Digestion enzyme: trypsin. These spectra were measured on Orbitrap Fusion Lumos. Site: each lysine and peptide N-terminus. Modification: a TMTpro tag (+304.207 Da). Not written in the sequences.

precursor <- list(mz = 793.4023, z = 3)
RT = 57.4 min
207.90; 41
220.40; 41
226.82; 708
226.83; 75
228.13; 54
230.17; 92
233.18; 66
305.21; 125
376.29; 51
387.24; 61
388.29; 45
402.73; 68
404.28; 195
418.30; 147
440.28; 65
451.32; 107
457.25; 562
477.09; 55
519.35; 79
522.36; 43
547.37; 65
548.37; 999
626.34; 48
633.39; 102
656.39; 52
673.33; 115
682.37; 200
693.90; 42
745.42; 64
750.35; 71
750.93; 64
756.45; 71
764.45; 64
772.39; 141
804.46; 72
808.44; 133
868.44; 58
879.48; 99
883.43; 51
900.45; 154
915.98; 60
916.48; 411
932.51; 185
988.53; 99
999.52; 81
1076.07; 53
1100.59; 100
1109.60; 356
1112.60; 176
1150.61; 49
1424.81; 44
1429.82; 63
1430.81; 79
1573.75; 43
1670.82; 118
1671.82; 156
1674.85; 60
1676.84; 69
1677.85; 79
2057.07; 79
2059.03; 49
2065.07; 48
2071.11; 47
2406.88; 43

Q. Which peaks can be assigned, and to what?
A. 305.21 whole tag | 418.30 b1 | 457.25 y4 | 519.35 b2 | 633.39 b3 | 673.33 y6 | 772.39 y7 | 804.46 b5 | 883.43 y8-NH3 | 900.45 y8 | 932.51 b6 | 999.52 y9

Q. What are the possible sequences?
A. LTNNGQFDGQVQVTDPQGR
Est. probability: 99%
Alternative assignments: nothing close
Probably co-isolated: VYDGESLKDTDPK (3+, m/z 793.78): 451.32 y1 | 548.37 y2 | 682.37 b3 | 764.45 y4 | 868.44 b5 | 879.48 y5